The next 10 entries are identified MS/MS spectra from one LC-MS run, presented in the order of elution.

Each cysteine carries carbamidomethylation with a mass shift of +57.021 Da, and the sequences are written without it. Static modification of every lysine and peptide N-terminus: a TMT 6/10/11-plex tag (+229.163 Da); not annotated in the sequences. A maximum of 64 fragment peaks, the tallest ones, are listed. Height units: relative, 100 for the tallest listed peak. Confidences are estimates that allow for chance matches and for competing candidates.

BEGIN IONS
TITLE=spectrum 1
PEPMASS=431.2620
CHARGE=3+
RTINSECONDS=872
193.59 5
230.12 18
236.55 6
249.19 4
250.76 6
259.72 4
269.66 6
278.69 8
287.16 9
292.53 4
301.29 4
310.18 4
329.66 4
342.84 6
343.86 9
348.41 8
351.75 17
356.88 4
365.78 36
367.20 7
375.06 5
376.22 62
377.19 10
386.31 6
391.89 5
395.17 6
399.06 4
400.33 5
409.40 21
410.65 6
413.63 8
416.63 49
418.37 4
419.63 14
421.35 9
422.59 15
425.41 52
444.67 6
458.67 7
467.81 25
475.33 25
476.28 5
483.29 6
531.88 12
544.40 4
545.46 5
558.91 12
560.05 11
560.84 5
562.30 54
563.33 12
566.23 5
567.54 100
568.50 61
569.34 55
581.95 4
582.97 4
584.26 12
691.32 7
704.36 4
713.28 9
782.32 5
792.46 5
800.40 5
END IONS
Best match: RNTESVK, 99%
Calculated monoisotopic mass: 1290.7661 Da; Error: -1.5 ppm; Intensity explained: 35%
Peak annotations: 365.78 -> b4^2, 376.22 -> y1, 377.19 -> y1+i, 386.31 -> b1, 409.40 -> b5^2, 425.41 -> parent-H2O^3, 458.67 -> b6^2, 475.33 -> y2, 476.28 -> y2+i, 483.29 -> b2-NH3, 562.30 -> y3, 563.33 -> y3+i, 584.26 -> b3-NH3, 691.32 -> y4, 792.46 -> y5

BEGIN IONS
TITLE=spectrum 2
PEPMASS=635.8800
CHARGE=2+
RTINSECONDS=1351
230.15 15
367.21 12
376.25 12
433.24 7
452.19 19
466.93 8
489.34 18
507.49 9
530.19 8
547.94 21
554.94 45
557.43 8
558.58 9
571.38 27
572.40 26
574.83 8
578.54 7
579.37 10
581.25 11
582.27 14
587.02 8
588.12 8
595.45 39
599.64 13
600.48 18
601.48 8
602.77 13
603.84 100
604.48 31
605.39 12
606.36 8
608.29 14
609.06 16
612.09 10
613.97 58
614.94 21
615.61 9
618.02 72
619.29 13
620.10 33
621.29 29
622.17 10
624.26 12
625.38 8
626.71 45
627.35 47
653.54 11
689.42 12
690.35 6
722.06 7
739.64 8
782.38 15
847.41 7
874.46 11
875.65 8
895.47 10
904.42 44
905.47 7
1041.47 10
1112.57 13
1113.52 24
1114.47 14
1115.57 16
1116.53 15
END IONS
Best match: HGGTAELK, 99%
Calculated monoisotopic mass: 1269.7447 Da; Error: +0.6 ppm; Intensity explained: 23%
Peak annotations: 367.21 -> b1, 376.25 -> y1, 489.34 -> y2, 582.27 -> b4, 618.02 -> y3, 626.71 -> parent-H2O^2, 689.42 -> y4, 690.35 -> y4+i, 782.38 -> b6, 847.41 -> y6, 895.47 -> b7, 904.42 -> y7, 905.47 -> y7+i

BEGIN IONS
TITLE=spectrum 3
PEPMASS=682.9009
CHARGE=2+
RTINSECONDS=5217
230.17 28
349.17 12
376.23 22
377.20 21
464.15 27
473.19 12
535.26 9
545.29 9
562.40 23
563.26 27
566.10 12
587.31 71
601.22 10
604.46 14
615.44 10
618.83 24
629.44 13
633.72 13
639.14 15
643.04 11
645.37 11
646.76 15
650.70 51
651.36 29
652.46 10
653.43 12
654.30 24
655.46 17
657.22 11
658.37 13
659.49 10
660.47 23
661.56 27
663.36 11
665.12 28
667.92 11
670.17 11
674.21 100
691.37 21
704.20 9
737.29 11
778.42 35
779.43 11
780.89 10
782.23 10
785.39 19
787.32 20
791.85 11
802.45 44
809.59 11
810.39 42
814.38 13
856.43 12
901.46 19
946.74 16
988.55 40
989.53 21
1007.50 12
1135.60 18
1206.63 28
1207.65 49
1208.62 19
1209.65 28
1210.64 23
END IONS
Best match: FSVQSPNK, 99%
Calculated monoisotopic mass: 1363.7865 Da; Error: +0.5 ppm; Intensity explained: 30%
Peak annotations: 349.17 -> a1, 376.23 -> y1, 377.20 -> b1, 464.15 -> b2, 535.26 -> a3, 545.29 -> b3-H2O, 563.26 -> b3, 587.31 -> y3, 663.36 -> a4, 691.37 -> b4, 778.42 -> b5, 779.43 -> b5+i, 785.39 -> y5-NH3, 802.45 -> y5, 901.46 -> y6, 988.55 -> y7

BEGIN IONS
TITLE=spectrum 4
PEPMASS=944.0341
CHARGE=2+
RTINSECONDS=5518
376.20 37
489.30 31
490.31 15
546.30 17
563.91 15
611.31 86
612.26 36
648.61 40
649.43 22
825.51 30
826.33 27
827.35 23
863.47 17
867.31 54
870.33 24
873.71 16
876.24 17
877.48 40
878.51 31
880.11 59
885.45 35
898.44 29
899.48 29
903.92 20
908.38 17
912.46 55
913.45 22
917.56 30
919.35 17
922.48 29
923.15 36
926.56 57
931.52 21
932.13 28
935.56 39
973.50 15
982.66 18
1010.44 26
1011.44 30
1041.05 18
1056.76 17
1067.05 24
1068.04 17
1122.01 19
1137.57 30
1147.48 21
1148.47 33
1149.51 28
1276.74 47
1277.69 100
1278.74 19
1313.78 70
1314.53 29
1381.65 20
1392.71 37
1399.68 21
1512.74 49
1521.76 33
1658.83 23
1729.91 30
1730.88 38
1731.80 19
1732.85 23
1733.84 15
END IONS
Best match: HEDTNLASSTIIK, 90%
Calculated monoisotopic mass: 1886.0515 Da; Error: +1.1 ppm; Intensity explained: 20%
Peak annotations: 376.20 -> y1, 489.30 -> y2, 611.31 -> b3, 612.26 -> b3+i, 826.33 -> b5, 877.48 -> y6, 922.48 -> b6-NH3, 931.52 -> y7-NH3, 1010.44 -> b7, 1276.74 -> y10, 1381.65 -> b11-NH3

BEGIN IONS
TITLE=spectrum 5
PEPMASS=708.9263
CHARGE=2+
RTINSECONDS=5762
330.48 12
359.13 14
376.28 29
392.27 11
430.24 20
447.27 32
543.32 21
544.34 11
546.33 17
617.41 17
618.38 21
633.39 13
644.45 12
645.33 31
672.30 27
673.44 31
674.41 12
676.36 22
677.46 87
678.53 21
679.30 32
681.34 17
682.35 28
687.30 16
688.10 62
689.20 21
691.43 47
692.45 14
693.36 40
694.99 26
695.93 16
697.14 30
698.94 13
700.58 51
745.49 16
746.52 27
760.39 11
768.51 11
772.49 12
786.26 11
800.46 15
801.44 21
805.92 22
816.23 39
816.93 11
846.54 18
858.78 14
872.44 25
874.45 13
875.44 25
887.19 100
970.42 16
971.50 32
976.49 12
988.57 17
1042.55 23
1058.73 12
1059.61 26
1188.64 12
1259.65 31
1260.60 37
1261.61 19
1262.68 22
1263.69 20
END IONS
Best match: EALEQAVAK, 90%
Calculated monoisotopic mass: 1415.8390 Da; Error: -0.7 ppm; Intensity explained: 16%
Peak annotations: 359.13 -> b1, 376.28 -> y1, 430.24 -> b2, 447.27 -> y2, 543.32 -> b3, 546.33 -> y3, 617.41 -> y4, 672.30 -> b4, 745.49 -> y5, 800.46 -> b5, 874.45 -> y6, 970.42 -> b7, 1058.73 -> y8

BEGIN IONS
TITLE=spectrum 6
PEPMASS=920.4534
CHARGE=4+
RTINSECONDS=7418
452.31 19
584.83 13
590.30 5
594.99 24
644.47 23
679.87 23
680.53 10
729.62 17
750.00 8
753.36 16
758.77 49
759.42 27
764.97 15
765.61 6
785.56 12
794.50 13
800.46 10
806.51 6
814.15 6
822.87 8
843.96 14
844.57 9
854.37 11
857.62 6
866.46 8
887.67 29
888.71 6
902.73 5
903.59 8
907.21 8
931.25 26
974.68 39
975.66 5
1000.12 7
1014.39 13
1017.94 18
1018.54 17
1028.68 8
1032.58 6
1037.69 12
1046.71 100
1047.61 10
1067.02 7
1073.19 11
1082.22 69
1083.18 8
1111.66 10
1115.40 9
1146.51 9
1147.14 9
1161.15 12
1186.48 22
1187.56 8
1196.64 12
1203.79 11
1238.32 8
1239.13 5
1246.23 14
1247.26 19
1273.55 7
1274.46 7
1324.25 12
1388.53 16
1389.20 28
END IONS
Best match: DSGTYTCTASNEAGSSSSSAAVAVREPPSFVK, 99%
Calculated monoisotopic mass: 3677.7885 Da; Error: -1.1 ppm; Intensity explained: 71%
Peak annotations: 452.31 -> y6^2, 590.30 -> b4, 594.99 -> y8^2, 679.87 -> y10^2, 729.62 -> y11^2, 753.36 -> b5, 758.77 -> b12^2 or y21-H2O^3, 764.97 -> y21^3 or y12^2, 800.46 -> y13^2, 806.51 -> y5, 843.96 -> y14^2, 854.37 -> b6, 887.67 -> y15^2, 903.59 -> y6, 931.25 -> y16^2, 974.68 -> y17^2, 1014.39 -> b7, 1017.94 -> y18^2, 1032.58 -> y7, 1037.69 -> y19-H2O^2, 1046.71 -> y19^2, 1067.02 -> b20-H2O^2, 1082.22 -> y20^2, 1111.66 -> b21^2, 1115.40 -> b8, 1146.51 -> y21^2, 1161.15 -> b22^2, 1186.48 -> b9, 1196.64 -> b23^2, 1203.79 -> y22^2, 1238.32 -> y23-H2O^2, 1246.23 -> b24^2, 1247.26 -> y23^2, 1273.55 -> b10, 1274.46 -> b10+i, 1324.25 -> b25^2 or y25-H2O^2, 1388.53 -> b26^2

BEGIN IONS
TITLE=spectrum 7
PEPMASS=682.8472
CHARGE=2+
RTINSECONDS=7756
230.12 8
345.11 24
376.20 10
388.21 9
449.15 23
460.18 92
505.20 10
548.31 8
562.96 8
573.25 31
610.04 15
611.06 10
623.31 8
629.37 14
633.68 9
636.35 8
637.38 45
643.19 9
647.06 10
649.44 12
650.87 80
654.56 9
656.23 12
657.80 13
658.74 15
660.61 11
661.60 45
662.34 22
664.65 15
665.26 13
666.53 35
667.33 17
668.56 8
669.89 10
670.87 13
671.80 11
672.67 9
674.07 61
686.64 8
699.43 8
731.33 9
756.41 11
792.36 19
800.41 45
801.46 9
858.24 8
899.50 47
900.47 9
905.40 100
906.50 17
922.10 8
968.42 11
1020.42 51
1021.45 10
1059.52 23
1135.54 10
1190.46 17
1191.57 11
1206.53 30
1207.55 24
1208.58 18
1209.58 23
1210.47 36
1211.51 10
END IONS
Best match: DDLLNVCMR, 99%
Calculated monoisotopic mass: 1363.6791 Da; Error: +0.5 ppm; Intensity explained: 44%
Peak annotations: 345.11 -> b1, 449.15 -> y3-NH3, 460.18 -> b2, 573.25 -> b3, 674.07 -> parent-H2O^2, 792.36 -> y6, 800.41 -> b5, 801.46 -> b5+i, 899.50 -> b6, 900.47 -> b6+i, 905.40 -> y7, 906.50 -> y7+i, 1020.42 -> y8, 1021.45 -> y8+i, 1059.52 -> b7, 1190.46 -> b8, 1191.57 -> b8+i

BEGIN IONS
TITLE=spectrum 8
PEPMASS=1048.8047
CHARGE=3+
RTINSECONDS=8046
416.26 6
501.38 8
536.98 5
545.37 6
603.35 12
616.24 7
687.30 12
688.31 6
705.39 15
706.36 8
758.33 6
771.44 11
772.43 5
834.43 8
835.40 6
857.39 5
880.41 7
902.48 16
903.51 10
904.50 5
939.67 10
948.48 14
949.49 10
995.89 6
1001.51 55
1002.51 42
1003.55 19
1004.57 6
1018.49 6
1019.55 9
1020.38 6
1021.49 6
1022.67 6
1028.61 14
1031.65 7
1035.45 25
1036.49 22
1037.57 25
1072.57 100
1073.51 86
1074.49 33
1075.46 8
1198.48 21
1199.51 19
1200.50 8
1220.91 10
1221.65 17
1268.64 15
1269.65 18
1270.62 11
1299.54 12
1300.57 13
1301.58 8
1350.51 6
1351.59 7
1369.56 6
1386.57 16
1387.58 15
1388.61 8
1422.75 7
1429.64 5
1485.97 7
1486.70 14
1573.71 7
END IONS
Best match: NVCPAMVAPVCGSDASTYSNECELQR, 99%
Calculated monoisotopic mass: 3143.3983 Da; Error: -1.9 ppm; Intensity explained: 54%
Peak annotations: 416.26 -> y3, 545.37 -> y4, 603.35 -> b3, 687.30 -> y5-H2O, 705.39 -> y5, 706.36 -> y5+i, 771.44 -> b5, 772.43 -> b5+i, 834.43 -> y6, 880.41 -> b15^2, 902.48 -> b6, 903.51 -> b6+i, 948.48 -> y7, 949.49 -> y7+i, 1001.51 -> b7, 1002.51 -> b7+i, 1018.49 -> y8-NH3, 1035.45 -> y8, 1072.57 -> b8 or y19^2, 1198.48 -> y9, 1199.51 -> y9+i, 1220.91 -> b21^2, 1268.64 -> b10, 1299.54 -> y10, 1300.57 -> b22^2, 1351.59 -> y24^2, 1369.56 -> y11-NH3, 1386.57 -> y11, 1387.58 -> y11+i

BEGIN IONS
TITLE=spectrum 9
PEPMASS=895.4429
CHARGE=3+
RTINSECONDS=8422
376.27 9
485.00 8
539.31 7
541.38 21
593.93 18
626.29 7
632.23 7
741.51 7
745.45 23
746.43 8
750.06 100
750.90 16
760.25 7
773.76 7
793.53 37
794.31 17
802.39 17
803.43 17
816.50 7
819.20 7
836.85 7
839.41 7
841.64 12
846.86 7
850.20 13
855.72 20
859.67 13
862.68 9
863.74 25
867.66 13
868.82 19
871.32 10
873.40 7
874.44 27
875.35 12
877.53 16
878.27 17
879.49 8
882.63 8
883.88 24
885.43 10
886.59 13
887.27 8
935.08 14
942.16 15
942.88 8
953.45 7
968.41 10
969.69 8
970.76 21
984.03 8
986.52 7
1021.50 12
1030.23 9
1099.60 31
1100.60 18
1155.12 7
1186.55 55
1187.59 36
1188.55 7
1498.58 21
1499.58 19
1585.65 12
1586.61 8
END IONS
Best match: AEAMLGPSLSPGQDSEGDSSYK, 90%
Calculated monoisotopic mass: 2683.3053 Da; Error: +0.6 ppm; Intensity explained: 53%
Peak annotations: 376.27 -> y1, 539.31 -> y2, 593.93 -> b10^2, 626.29 -> y3, 632.23 -> b4, 745.45 -> b5, 746.43 -> b5+i, 750.06 -> y12^2, 793.53 -> y13^2, 802.39 -> b6, 850.20 -> y14^2, 885.43 -> y6, 942.16 -> y16^2, 968.41 -> b8-H2O, 970.76 -> y17^2, 986.52 -> b8, 1030.23 -> b19^2, 1099.60 -> b9, 1100.60 -> b9+i, 1155.12 -> b21^2, 1186.55 -> b10, 1187.59 -> b10+i, 1498.58 -> y12, 1499.58 -> y12+i, 1585.65 -> y13, 1586.61 -> y13+i

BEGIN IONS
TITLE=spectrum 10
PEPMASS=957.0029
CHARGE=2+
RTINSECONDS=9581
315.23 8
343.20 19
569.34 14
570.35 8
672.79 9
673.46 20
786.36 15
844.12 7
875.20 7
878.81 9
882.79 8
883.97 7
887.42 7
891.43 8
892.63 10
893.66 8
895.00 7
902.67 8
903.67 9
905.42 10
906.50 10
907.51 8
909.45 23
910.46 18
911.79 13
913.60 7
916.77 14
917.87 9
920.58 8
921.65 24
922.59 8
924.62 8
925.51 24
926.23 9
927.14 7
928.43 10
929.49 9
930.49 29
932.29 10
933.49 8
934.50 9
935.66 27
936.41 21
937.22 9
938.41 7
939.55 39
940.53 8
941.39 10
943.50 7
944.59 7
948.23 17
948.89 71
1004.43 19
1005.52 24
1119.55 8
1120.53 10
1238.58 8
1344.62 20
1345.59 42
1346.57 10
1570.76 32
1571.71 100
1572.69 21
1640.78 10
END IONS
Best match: LPEPQDVTQCLEVR, 90%
Calculated monoisotopic mass: 1911.9927 Da; Error: -0.8 ppm; Intensity explained: 28%
Peak annotations: 315.23 -> a1, 343.20 -> b1, 569.34 -> b3, 672.79 -> y11^2, 786.36 -> y6-H2O or y13^2, 887.42 -> y7-H2O, 891.43 -> b6-H2O, 905.42 -> y7, 909.45 -> b6, 948.23 -> parent-H2O^2, 948.89 -> parent-NH3^2, 1004.43 -> y8, 1119.55 -> y9, 1344.62 -> y11, 1570.76 -> y13

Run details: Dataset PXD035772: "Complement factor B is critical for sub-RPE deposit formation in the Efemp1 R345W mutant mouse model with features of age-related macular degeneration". Sample: Mus musculus. Whole eyes minus lens; reduction, alkylation, ethanol-chloroform precipitation, trypsin digestion, TMT11 labelling, pooled, high-pH reversed-phase fractionation into 12 fractions, SPS-MS3 on Orbitrap Fusion Lumos. Protein cleavage by trypsin. Measured on Orbitrap Fusion Lumos (CID). Fragments were measured at unit resolution, so match them within 0.5 m/z.